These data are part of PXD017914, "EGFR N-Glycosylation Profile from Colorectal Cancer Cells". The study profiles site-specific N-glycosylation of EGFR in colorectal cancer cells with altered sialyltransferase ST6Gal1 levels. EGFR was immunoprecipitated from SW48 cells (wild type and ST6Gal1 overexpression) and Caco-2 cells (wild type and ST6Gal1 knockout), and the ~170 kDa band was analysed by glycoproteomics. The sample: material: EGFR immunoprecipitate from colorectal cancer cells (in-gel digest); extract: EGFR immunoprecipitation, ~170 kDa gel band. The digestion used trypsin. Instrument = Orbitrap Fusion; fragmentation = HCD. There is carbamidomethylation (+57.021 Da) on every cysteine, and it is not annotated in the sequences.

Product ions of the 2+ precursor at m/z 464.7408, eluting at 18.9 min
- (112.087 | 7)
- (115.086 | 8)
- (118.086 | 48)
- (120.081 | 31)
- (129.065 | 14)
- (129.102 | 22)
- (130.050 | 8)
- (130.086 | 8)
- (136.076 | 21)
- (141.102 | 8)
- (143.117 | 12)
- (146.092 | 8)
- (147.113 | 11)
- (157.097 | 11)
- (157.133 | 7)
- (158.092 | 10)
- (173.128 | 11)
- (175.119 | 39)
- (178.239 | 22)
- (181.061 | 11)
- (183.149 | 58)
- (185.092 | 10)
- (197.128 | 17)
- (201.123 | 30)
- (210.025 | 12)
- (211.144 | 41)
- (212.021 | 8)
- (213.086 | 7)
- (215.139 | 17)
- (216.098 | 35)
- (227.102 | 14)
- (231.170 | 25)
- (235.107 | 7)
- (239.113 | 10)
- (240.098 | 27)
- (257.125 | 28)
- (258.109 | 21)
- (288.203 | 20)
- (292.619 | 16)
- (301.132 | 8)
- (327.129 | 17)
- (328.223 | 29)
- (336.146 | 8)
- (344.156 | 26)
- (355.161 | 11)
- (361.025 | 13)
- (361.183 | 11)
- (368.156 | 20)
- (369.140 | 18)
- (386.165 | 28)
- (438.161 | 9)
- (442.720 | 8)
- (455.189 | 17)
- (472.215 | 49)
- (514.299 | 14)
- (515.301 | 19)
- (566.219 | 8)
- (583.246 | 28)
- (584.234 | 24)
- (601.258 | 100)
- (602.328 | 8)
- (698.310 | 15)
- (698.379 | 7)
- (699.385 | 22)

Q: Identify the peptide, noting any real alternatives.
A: SQQQEPLV [0.99]

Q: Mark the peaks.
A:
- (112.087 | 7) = unknown
- (115.086 | 8) = unknown
- (118.086 | 48) = y1
- (120.081 | 31) = unknown
- (129.065 | 14) = unknown
- (129.102 | 22) = unknown
- (130.050 | 8) = unknown
- (130.086 | 8) = unknown
- (136.076 | 21) = unknown
- (141.102 | 8) = unknown
- (143.117 | 12) = unknown
- (146.092 | 8) = unknown
- (147.113 | 11) = unknown
- (157.097 | 11) = unknown
- (157.133 | 7) = unknown
- (158.092 | 10) = unknown
- (173.128 | 11) = unknown
- (175.119 | 39) = unknown
- (178.239 | 22) = unknown
- (181.061 | 11) = unknown
- (183.149 | 58) = unknown
- (185.092 | 10) = unknown
- (197.128 | 17) = unknown
- (201.123 | 30) = unknown
- (210.025 | 12) = unknown
- (211.144 | 41) = unknown
- (212.021 | 8) = unknown
- (213.086 | 7) = unknown
- (215.139 | 17) = unknown
- (216.098 | 35) = b2
- (227.102 | 14) = unknown
- (231.170 | 25) = y2
- (235.107 | 7) = unknown
- (239.113 | 10) = unknown
- (240.098 | 27) = unknown
- (257.125 | 28) = unknown
- (258.109 | 21) = unknown
- (288.203 | 20) = unknown
- (292.619 | 16) = unknown
- (301.132 | 8) = unknown
- (327.129 | 17) = b3-NH3
- (328.223 | 29) = y3
- (336.146 | 8) = unknown
- (344.156 | 26) = b3
- (355.161 | 11) = internal QEP
- (361.025 | 13) = unknown
- (361.183 | 11) = unknown
- (368.156 | 20) = internal QQE-H2O
- (369.140 | 18) = unknown
- (386.165 | 28) = internal QQE
- (438.161 | 9) = unknown
- (442.720 | 8) = unknown
- (455.189 | 17) = b4-NH3
- (472.215 | 49) = b4
- (514.299 | 14) = unknown
- (515.301 | 19) = unknown
- (566.219 | 8) = unknown
- (583.246 | 28) = b5-H2O
- (584.234 | 24) = b5-NH3
- (601.258 | 100) = b5
- (602.328 | 8) = unknown
- (698.310 | 15) = b6
- (698.379 | 7) = unknown
- (699.385 | 22) = unknown

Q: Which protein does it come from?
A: Keratin, type I cuticular Ha3-I (KRT33A, O76009), residues 92 to 99.